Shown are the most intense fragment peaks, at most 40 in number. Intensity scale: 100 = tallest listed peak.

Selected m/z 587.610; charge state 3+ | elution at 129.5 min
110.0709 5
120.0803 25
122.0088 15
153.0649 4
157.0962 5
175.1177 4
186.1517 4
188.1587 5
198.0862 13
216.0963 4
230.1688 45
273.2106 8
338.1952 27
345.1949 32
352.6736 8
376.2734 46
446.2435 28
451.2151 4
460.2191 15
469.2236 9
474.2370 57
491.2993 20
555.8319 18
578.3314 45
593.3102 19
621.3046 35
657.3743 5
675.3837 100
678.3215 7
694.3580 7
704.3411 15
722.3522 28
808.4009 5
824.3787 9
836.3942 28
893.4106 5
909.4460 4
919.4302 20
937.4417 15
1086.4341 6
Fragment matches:
* 376.2734 = y1
* 491.2993 = y2
* 578.3314 = y3
* 675.3837 = y4
* 338.1952 = y4^2
* 824.3787 = y5
* 345.1949 = b1
* 474.2370 = b2
* 621.3046 = b3
* 722.3522 = b4
* 836.3942 = b5
* 937.4417 = b6
* 1086.4341 = b7
* 657.3743 = y4-H2O
* 704.3411 = b4-H2O
* 919.4302 = b6-H2O
* 446.2435 = a2
* 593.3102 = a3
* 694.3580 = a4
* 808.4009 = a5
* 909.4460 = a6
* 198.0862 = internal TN-H2O
* 216.0963 = internal TN
* 120.0803 = Imm-F
* 230.1688 = cleaved tag
Best hit: [TMT6plex]-DEFTNTC[Methylthio]PSDK[TMT6plex] - 99%
PTMs: a TMT 6/10/11-plex tag on the N-terminus, methylthio (MMTS) blocking on C7 and a TMT 6/10/11-plex tag on K11 | Molecular formula: C68[13C]8H119N15[15N]2O26S2 | Intensity explained: 84% | Bond coverage: 10 of 10 | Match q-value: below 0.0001 | Neutral mass: 1759.808 Da | Order not fixed by the main ion series: none

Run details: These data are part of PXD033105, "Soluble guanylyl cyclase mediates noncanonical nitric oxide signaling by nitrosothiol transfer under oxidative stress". Species listed for the study: Mus musculus and Rattus norvegicus. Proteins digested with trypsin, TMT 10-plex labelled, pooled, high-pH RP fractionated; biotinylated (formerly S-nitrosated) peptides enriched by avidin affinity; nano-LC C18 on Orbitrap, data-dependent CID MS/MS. Protease: trypsin. The instrument in this experiment was Q Exactive HF.